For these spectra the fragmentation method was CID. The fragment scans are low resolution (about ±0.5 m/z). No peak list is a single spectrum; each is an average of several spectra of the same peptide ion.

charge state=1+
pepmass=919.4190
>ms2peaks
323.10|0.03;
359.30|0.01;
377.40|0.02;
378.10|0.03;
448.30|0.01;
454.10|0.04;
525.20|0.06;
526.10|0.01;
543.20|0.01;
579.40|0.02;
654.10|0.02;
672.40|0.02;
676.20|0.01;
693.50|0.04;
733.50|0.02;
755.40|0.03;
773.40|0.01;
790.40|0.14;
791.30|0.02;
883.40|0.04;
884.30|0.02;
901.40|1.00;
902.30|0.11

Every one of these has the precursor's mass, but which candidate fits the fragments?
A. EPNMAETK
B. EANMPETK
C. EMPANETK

A, EPNMAETK.

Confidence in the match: high
Assignments:
- y6+, 693.50
- y7+, 790.40
- b6+, 672.40
- b7-H2O+, 755.40
- prec-H2O+, 901.40
- y7+ M+1, 791.30